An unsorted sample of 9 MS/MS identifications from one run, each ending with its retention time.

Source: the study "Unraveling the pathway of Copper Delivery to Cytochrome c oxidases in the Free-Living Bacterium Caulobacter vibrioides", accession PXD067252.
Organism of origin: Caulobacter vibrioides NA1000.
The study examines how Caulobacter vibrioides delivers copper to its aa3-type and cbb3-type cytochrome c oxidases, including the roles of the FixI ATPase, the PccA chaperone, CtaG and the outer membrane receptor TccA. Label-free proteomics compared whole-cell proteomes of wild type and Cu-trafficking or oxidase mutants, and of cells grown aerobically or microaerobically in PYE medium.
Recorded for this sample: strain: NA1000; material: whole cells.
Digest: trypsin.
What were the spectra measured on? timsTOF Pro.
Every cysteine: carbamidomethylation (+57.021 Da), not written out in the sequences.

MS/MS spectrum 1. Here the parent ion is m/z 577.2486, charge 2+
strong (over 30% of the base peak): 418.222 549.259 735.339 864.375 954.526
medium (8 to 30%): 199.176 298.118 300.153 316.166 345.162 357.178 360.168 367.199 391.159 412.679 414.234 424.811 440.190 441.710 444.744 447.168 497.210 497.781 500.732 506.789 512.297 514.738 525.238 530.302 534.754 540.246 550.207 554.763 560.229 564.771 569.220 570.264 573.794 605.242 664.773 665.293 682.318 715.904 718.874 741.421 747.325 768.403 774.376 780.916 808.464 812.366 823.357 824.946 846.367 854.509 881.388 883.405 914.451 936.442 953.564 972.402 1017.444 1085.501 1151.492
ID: ASMEWMGWR (0.99)
Ion assignments: 418.222 [y3], 549.259 [y4], 735.339 [y5], 864.375 [y6], 605.242 [b5], 846.367 [y6-H2O], 447.168 [internal MEW]
tR = 38.5 min

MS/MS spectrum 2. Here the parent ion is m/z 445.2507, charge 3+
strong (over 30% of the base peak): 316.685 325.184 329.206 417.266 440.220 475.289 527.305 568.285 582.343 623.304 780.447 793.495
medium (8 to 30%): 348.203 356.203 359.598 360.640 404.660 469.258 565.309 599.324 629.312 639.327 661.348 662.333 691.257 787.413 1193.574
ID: ARQPDALIFFR (0.99)
Ion assignments: 469.258 [y3], 582.343 [y4], 356.203 [b3], 568.285 [b5], 639.327 [b6], 565.309 [y4-NH3]
tR = 38.4 min

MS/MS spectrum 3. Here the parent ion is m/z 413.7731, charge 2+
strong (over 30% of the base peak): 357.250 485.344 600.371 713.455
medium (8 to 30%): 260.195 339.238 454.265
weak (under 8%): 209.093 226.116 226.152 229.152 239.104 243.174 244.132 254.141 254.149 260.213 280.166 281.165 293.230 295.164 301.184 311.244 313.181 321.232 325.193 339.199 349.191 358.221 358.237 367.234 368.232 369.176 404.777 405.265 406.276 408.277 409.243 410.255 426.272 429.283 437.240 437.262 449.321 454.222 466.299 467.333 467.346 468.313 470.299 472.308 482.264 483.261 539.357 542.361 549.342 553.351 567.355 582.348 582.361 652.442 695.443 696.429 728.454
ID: LLDKPLK (0.99)
Ion assignments: 260.195 [y2], 357.250 [y3], 485.344 [y4], 243.174 [y4++], 600.371 [y5], 713.455 [y6], 470.299 [b4], 567.355 [b5], 339.238 [y3-H2O], 467.333 [y4-H2O], 468.313 [y4-NH3], 582.361 [y5-H2O], 695.443 [y6-H2O], 696.429 [y6-NH3], 549.342 [b5-H2O], 539.357 [a5], 405.265 [p-NH3++], 454.265 [internal LDKP]
tR = 20.3 min

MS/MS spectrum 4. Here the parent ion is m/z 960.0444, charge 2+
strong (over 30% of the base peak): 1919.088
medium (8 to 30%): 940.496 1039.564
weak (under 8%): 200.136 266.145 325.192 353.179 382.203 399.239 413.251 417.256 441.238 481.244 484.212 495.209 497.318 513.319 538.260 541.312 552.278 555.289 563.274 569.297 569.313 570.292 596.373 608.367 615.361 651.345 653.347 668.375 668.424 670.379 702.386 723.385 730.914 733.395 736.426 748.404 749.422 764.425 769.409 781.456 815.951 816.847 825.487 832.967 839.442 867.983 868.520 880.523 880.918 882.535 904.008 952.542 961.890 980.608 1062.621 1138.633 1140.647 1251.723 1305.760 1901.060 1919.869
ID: LAANAQVLVVTHSAQVAAR (0.99)
Ion assignments: 615.361 [y6], 702.386 [y7], 839.442 [y8], 940.496 [y9], 1039.564 [y10], 1138.633 [y11], 1251.723 [y12], 867.983 [y17++], 441.238 [b5], 569.297 [b6], 668.375 [b7], 781.456 [b8], 880.523 [b9], 399.239 [y4-NH3], 730.914 [y14-H2O++], 353.179 [b4-NH3], 552.278 [b6-NH3], 651.345 [b7-NH3], 764.425 [b8-NH3], 1062.621 [b11-H2O], 413.251 [a5], 541.312 [a6], 1919.088 [p]
tR = 33.6 min

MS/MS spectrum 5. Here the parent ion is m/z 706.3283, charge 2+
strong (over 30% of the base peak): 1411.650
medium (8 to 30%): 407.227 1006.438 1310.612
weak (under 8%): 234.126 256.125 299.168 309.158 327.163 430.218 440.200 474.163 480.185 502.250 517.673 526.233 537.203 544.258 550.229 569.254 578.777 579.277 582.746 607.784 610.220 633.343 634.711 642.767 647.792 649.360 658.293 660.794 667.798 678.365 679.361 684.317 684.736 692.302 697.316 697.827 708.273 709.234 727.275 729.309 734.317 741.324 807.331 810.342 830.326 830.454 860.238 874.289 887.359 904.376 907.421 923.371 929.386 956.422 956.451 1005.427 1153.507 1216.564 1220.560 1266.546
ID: TPGAEYDRDPYK (0.99)
Ion assignments: 407.227 [y3], 678.365 [y5], 956.451 [y7], 578.777 [y9++], 1310.612 [y11], 256.125 [b3], 327.163 [b4], 1005.427 [b9], 309.158 [b4-H2O], 697.316 [p-H2O++], 697.827 [p-NH3++], 1411.650 [p]
tR = 19.0 min

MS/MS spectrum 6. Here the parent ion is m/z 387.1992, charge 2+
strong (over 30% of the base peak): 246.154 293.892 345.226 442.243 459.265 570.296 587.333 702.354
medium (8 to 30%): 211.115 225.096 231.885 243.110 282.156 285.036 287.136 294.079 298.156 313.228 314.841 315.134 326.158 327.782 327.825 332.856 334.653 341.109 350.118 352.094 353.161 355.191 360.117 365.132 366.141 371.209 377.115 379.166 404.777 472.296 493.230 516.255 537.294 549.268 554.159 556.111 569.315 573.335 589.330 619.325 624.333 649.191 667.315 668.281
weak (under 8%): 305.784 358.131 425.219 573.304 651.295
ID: ADQNVAR (0.99)
Ion assignments: 246.154 [y2], 345.226 [y3], 459.265 [y4], 587.333 [y5], 702.354 [y6], 315.134 [b3], 442.243 [y4-NH3], 570.296 [y5-NH3], 287.136 [a3]
tR = 7.5 min

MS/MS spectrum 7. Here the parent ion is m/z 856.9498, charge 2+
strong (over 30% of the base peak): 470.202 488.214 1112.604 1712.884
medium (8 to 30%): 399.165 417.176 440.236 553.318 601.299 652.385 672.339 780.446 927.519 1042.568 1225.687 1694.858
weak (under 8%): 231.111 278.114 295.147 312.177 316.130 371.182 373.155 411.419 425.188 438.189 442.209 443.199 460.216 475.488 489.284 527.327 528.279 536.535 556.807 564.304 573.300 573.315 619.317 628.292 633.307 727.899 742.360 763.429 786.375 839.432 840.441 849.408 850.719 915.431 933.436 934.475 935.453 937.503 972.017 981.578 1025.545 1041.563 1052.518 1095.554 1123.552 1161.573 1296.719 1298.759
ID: (pyro)-QFGTAIANFQVLQHR (0.99)
Ion assignments: 312.177 [y2], 440.236 [y3], 553.318 [y4], 652.385 [y5], 780.446 [y6], 927.519 [y7], 1041.563 [y8], 1112.604 [y9], 556.807 [y9++], 1225.687 [y10], 1296.719 [y11], 727.899 [y13++], 316.130 [b3], 417.176 [b4], 488.214 [b5], 601.299 [b6], 672.339 [b7], 786.375 [b8], 933.436 [b9], 295.147 [y2-NH3], 763.429 [y6-NH3], 1095.554 [y9-NH3], 399.165 [b4-H2O], 470.202 [b5-H2O], 915.431 [b9-H2O], 231.111 [a2], 573.300 [a6], 1712.884 [p]
tR = 43.7 min

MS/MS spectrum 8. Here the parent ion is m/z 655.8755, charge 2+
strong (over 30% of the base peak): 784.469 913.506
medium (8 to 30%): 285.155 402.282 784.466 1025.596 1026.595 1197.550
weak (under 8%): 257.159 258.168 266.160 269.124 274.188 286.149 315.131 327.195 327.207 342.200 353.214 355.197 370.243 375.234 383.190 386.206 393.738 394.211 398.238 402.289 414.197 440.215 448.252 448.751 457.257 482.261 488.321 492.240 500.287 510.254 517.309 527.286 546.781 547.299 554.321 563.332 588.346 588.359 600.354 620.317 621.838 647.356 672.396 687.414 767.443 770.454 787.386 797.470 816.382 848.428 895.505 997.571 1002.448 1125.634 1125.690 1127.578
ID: ANVLEPVADKVR (0.99)
Ion assignments: 274.188 [y2], 402.282 [y3], 517.309 [y4], 588.346 [y5], 687.414 [y6], 784.469 [y7], 913.506 [y8], 457.257 [y8++], 1026.595 [y9], 563.332 [y10++], 285.155 [b3], 398.238 [b4], 527.286 [b5], 500.287 [y4-NH3], 767.443 [y7-NH3], 895.505 [y8-H2O], 448.252 [y8-H2O++], 448.751 [y8-NH3++], 554.321 [y10-H2O++], 510.254 [b5-NH3], 257.159 [a3], 370.243 [a4], 647.356 [p-NH3++], 342.200 [internal VLE], 383.190 [internal PVAD]
tR = 28.6 min

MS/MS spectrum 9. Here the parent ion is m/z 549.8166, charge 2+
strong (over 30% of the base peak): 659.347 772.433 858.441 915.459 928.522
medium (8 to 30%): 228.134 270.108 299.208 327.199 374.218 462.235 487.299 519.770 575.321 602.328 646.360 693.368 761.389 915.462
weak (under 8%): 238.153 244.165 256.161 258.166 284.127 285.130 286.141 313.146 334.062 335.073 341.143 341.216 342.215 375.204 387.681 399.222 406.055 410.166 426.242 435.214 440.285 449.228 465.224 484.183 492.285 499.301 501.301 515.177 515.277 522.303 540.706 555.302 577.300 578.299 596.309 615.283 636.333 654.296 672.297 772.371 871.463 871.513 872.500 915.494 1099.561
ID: AVGVIGDIAAGR (0.99)
Ion assignments: 374.218 [y4], 487.299 [y5], 602.328 [y6], 659.347 [y7], 772.433 [y8], 871.513 [y9], 928.522 [y10], 228.134 [b3], 327.199 [b4], 440.285 [b5], 299.208 [a4], 286.141 [internal IGD], 399.222 [internal IGDI]
Probably co-isolated: ALGPDALSMPK, 2+, precursor 550.29. Ions: 244.165 [y2], 375.204 [y3], 462.235 [y4], 575.321 [y5], 646.360 [y6], 761.389 [y7], 858.441 [y8], 915.462 [y9]
tR = 34.3 min